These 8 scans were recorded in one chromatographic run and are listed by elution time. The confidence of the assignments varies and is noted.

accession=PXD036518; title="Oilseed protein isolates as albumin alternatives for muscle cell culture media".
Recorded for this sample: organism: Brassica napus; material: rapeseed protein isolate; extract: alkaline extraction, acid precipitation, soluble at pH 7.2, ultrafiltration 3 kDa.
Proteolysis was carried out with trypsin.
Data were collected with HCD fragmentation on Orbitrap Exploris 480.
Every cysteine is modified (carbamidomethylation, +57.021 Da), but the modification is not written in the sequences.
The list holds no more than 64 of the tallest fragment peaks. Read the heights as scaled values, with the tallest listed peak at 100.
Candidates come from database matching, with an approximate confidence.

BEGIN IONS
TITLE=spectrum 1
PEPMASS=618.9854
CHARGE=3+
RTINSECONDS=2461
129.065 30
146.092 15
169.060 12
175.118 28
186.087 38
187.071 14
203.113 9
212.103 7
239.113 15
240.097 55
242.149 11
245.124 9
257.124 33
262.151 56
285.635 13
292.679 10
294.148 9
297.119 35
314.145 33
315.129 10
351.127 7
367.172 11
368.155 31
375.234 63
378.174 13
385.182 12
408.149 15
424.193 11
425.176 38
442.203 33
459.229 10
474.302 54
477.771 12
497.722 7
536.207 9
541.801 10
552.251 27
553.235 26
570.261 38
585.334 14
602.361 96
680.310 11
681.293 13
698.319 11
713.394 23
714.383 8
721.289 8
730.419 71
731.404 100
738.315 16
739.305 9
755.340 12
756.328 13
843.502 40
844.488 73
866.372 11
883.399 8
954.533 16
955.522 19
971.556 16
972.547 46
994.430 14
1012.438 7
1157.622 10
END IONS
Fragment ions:
y1	175.118
internal QG	186.087
b2-H2O	239.113
b2-NH3	240.097
internal LQ	242.149
y2-NH3	245.124
b2	257.124
y2	262.151
y5-H2O++	292.679
internal QQG	314.145
internal GQQ(deam)	315.129
b3-H2O	367.172
b3-NH3	368.155
y3	375.234
b3	385.182
b4-H2O	424.193
b4-NH3	425.176
b4	442.203
y4	474.302
y8-H2O++	477.771
y9-H2O++	541.801
b5-H2O	552.251
b5-NH3	553.235
b5	570.261
y5-NH3	585.334
y5	602.361
b6-H2O	680.310
b6-NH3	681.293
b6	698.319
y6-NH3	713.394
y6	730.419
b7-NH3	738.315
b7	755.340
y7	843.502
b8-NH3	866.372
b8	883.399
y8-H2O	954.533
y8-NH3	955.522
y8	972.547
b9-H2O	994.430
b9	1012.438
y10	1157.622
Best hit: QQQGQQGQQ(deam)LQQVISR 0.60 or QQQGQQGQQLQ(deam)QVISR 0.30 or QQQGQQGQ(deam)QLQQVISR 0.05

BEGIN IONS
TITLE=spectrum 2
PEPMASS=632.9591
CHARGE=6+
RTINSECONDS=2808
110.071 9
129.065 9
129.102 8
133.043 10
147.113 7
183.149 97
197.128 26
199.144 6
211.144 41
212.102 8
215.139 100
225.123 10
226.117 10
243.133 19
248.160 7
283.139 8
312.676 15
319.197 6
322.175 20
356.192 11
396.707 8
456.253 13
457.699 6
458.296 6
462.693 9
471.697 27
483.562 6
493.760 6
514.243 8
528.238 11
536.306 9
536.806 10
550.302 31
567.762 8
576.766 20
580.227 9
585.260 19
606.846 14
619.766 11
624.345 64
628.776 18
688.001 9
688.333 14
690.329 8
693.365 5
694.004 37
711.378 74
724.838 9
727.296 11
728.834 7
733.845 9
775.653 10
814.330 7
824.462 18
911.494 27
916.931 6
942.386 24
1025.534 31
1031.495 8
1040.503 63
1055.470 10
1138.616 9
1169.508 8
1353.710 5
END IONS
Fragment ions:
Imm-H	110.071
y1-H2O	129.102
Imm-C(cam)	133.043
y1	147.113
b2	226.117
b3	283.139
b7++	396.707
y4	458.296
b9++	493.760
b10++	550.302
b11++	606.846
y18+++	775.653
Best hit: PQGPQQRPPLLQQCCNELHQEEPLCVCPTLK with a calcium ion in place of two protons (+37.947 Da) (unlocalised) 0.40

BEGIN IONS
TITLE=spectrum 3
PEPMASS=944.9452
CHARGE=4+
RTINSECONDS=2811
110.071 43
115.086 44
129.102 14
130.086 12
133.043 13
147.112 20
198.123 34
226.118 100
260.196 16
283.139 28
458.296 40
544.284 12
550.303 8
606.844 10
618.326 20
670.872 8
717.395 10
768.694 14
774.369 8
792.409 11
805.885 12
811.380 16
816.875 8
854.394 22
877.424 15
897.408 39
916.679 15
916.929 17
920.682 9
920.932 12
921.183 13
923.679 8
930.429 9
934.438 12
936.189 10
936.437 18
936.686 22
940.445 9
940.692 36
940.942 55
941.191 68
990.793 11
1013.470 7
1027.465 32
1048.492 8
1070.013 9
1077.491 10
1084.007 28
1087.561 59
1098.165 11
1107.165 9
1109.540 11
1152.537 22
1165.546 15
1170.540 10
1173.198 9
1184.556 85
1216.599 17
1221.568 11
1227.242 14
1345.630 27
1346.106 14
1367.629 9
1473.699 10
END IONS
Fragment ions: -
Best hit: unidentified

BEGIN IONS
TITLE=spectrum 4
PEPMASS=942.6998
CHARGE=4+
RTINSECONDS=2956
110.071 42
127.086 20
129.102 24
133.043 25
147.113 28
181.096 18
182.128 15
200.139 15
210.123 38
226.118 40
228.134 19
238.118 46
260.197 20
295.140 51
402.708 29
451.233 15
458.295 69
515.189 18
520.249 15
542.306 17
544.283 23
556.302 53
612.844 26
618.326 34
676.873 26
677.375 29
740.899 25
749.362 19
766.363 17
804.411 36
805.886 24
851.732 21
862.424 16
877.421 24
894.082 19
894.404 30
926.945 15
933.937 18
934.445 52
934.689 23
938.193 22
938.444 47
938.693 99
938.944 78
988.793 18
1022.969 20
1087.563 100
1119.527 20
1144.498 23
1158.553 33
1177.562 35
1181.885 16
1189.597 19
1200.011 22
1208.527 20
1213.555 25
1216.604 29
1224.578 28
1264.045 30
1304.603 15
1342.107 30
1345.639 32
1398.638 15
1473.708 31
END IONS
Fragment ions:
Imm-H	110.071
y1-H2O	129.102
Imm-C(cam)	133.043
y1	147.113
b2	226.118
y2	260.197
b3-H2O	295.140
b7-H2O++	402.708
b8-H2O++	451.233
y4	458.295
b5-H2O	520.249
y9++	544.283
b10-H2O++	556.302
b11-H2O++	612.844
y5	618.326
b7-H2O	804.411
y13++	805.886
y14++	862.424
y7	877.421
b22+++	894.404
y15++	926.945
parent-H2O++++	938.193
parent-NH3++++	938.444
parent-NH3++++ iso1	938.693
parent-NH3++++ iso2	938.944
b17++	1022.969
y9	1087.563
y10	1216.604
y11	1345.639
y12	1473.708
Best hit: PQSPQQRPPLLQ(-nh3)QCCNELHQEEPLCVCPTLK 0.10 or PQSPQQ(-nh3)RPPLLQQCCNELHQEEPLCVCPTLK 0.10 or PQSPQ(-nh3)QRPPLLQQCCNELHQEEPLCVCPTLK 0.05 or PQSPQQRPPLLQQCCN(-nh3)ELHQEEPLCVCPTLK 0.05

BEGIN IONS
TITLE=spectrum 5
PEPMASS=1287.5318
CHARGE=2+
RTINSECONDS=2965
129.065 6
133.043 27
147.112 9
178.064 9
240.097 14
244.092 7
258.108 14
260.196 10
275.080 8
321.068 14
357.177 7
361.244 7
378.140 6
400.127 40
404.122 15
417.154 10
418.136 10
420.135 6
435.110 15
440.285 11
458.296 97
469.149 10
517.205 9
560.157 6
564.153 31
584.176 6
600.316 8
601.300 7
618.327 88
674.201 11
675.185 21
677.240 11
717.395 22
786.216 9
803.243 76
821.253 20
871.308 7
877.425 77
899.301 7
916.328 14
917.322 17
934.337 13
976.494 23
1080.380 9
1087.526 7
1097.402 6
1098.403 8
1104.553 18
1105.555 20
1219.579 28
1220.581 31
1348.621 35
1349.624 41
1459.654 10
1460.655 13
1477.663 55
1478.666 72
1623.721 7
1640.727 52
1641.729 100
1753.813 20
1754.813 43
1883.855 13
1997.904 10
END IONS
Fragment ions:
Imm-C(cam)	133.043
y1	147.112
b2-H2O	240.097
internal NE	244.092
b2	258.108
y2	260.196
internal CN	275.080
internal CC	321.068
internal NEL	357.177
y3	361.244
b3-H2O	400.127
internal CNE	404.122
b3	418.136
internal CVC	420.135
internal CCN	435.110
y4-H2O	440.285
y4	458.296
internal CNEL	517.205
b4-H2O	560.157
internal CCNE	564.153
y5-H2O	600.316
y5-NH3	601.300
y5	618.327
b5-H2O	674.201
b5-NH3	675.185
y6	717.395
b6-H2O	803.243
b6	821.253
y7	877.425
b7-H2O	916.328
b7	934.337
y8	976.494
b8-NH3	1080.380
y9-NH3	1087.526
b8	1097.402
b8 iso1	1098.403
y9	1104.553
y9 iso1	1105.555
y10	1219.579
y10 iso1	1220.581
y11	1348.621
y11 iso1	1349.624
y12-H2O	1459.654
y12-H2O iso1	1460.655
y12	1477.663
y12 iso1	1478.666
y13	1640.727
y13 iso1	1641.729
y14	1753.813
Best hit: EQCCNELYQ(deam)EDQVCVCPTLK 0.95
Modifications: deamidation on Q9
Order not shown by the fragments: E1-Q2, C4-E6

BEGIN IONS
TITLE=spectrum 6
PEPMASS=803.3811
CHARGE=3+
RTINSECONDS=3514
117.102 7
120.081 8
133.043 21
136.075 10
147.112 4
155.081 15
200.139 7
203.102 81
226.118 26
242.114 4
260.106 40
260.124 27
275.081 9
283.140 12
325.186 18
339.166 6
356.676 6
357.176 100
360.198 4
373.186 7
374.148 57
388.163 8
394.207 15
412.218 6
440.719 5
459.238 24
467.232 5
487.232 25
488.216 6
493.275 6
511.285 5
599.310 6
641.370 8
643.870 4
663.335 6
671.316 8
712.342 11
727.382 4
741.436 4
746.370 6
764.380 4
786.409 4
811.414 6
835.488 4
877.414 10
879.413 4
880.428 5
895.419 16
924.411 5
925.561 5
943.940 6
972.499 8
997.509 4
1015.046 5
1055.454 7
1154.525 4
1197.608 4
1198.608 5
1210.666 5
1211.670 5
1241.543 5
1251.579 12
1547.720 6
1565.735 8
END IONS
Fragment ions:
Imm-F	120.081
Imm-C(cam)	133.043
internal PG	155.081
y2	203.102
internal PQ	226.118
y3-H2O	242.114
b2	260.106
y3	260.124
internal CN	275.081
internal NIP	325.186
y4-H2O	339.166
y4	357.176
internal PFQ	373.186
b3	374.148
internal CNI	388.163
internal PQVS	412.218
a4	459.238
b4	487.232
y5	488.216
internal PQVSV	511.285
internal PFQK(hex)	663.335
internal PQVSVC	671.316
b6	712.342
internal PFQK(hex)T	764.380
b7	811.414
y7	879.413
b8-H2O	880.428
internal PFQK(hex)TM	895.419
b9	997.509
y9	1154.525
y10	1251.579
Best hit: VCNIPQVSVCPFQK(hex)TMPGPS 0.85
Modifications: a hexose on K14
Order not shown by the fragments: V1-C2, P5-Q6, S8-V9, F12-Q13, K14-T15, P19-S20

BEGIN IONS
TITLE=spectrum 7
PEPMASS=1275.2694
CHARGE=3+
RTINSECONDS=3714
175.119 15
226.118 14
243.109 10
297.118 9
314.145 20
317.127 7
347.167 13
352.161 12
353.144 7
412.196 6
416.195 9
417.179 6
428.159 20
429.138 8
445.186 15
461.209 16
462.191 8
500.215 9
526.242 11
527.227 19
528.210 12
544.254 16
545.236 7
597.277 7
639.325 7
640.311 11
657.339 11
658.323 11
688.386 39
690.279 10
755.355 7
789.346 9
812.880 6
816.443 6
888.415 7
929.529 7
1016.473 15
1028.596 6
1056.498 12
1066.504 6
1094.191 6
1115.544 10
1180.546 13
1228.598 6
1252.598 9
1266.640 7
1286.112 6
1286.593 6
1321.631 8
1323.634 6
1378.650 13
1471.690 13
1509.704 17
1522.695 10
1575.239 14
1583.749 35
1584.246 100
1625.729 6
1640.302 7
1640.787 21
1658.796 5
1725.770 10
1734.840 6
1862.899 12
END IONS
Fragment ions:
y1	175.119
internal PQ	226.118
b2	243.109
b3-NH3	297.118
b3	314.145
internal NAM	317.127
y3	347.167
internal PQW	412.196
internal NAMV	416.195
b4-NH3	428.159
b4	445.186
y4	461.209
b5-H2O	526.242
b5-NH3	527.227
b5	544.254
internal PQWNA	597.277
b6-H2O	639.325
b6-NH3	640.311
b6	657.339
y6	690.279
y14++	755.355
y7	789.346
y8	888.415
y9	1016.473
y10	1115.544
y23++	1228.598
y11	1252.598
y24++	1286.112
y25++	1321.631
y12	1323.634
y26++	1378.650
y27++	1471.690
y14	1509.704
y29-H2O++	1575.239
y29++	1584.246
y30++	1640.787
y16	1725.770
Best hit: QNAMVLPQWNAN(deam)ANAVLYVTDGEAHVQVVNDNGDR 0.80 or QNAMVLPQWNANAN(deam)AVLYVTDGEAHVQVVNDNGDR 0.10

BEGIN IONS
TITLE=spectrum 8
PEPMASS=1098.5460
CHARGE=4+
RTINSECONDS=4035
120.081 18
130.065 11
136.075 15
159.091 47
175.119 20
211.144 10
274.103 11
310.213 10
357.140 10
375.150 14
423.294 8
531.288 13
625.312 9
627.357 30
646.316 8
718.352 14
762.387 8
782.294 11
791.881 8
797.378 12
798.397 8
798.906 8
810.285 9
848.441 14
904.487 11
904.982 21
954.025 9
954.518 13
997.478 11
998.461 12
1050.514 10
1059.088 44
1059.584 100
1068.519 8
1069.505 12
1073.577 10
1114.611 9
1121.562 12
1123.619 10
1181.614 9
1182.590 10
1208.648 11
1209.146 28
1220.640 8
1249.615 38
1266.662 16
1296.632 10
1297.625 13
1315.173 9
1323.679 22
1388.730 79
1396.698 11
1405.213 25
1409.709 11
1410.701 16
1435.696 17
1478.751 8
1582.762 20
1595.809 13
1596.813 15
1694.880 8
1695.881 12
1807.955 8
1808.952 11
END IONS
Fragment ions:
Imm-F	120.081
Imm-Y	136.075
Imm-W	159.091
y1	175.119
internal PL	211.144
b3	274.103
internal PLV	310.213
b4-H2O	357.140
b4	375.150
y4	531.288
b13++	625.312
y5	646.316
b14++	718.352
b15++	791.881
b8	797.378
y14++	798.906
y15++	848.441
y16++	904.982
y17++	954.518
y8	998.461
b11	1050.514
y19++	1059.584
y9	1069.505
y20-H2O++	1114.611
b12	1121.562
y20++	1123.619
y10	1182.590
y22++	1209.146
b13	1249.615
y23++	1266.662
y11	1297.625
y24-NH3++	1315.173
y24++	1323.679
y25-NH3++	1396.698
y25++	1405.213
y12	1410.701
b14	1435.696
y26++	1478.751
b15	1582.762
y14	1596.813
y15	1695.881
y16	1808.952
Best hit: TGDTIATHPGVAQWFYNDGNQPLVIVSVLDLASHQN(deam)QLDR 0.95
Modifications: deamidation on N36
Order not shown by the fragments: T1-D3, I5-H8, P9-V11, G19-N20, P22-L23, S27-V28, S33-Q35, Q37-D39